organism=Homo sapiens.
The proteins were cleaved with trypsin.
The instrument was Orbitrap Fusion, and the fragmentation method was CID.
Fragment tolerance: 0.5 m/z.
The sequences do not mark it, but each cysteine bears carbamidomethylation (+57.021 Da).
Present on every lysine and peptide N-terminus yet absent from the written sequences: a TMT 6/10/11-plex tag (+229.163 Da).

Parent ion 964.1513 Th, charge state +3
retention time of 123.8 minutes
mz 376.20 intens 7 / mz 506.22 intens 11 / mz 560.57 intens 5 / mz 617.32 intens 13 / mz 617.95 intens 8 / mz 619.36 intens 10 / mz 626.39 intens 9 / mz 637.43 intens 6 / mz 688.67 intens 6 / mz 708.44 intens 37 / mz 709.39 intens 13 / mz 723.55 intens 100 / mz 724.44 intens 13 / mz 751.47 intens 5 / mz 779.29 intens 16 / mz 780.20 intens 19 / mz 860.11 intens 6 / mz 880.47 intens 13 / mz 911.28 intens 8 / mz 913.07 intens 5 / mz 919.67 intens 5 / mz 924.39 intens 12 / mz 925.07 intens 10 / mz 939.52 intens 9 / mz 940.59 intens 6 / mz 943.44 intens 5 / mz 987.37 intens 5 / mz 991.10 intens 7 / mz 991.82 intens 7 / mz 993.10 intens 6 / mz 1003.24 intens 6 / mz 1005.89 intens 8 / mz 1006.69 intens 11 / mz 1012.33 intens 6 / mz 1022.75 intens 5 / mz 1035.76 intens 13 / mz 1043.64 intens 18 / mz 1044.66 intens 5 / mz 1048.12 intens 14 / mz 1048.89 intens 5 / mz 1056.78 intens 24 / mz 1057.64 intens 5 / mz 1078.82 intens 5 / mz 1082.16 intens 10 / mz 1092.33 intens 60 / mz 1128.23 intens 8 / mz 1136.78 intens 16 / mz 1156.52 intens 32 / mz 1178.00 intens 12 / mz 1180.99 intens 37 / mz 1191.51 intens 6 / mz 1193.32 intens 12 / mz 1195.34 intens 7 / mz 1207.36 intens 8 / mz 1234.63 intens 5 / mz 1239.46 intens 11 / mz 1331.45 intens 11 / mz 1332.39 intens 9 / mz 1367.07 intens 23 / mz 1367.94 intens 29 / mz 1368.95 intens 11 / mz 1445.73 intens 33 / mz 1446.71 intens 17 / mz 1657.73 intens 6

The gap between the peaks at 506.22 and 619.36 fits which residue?
Between the peaks lies a gap of 113.14, matching leucine or isoleucine (L/I), for which the residue mass is 113.08.

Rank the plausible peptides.
FELCPKPDLCEYGDACTK
Probability: 0.99

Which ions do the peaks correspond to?
376.20,y1
506.22,b2
617.32,b6²⁺
619.36,b3
637.43,y3
708.44,y4
709.39,y4+i
723.55,y10²⁺ or b8²⁺
751.47,a4
779.29,b4
780.20,b9²⁺
860.11,b10²⁺
880.47,y6
924.39,b11²⁺
1005.89,b12²⁺
1043.64,y7
1044.66,y7+i
1056.78,y14²⁺
1092.33,b14²⁺
1136.78,y15²⁺
1193.32,y16²⁺
1445.73,y10 or b8
1657.73,y12

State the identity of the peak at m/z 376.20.
At m/z 376.20: y1, corresponding to the last residue (K), charge 1+.

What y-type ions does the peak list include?
y1, y3, y4, y6, y7, y12, y14, y15 and y16.

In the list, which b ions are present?
b2, b3, b4, b6, b9, b10, b11, b12 and b14.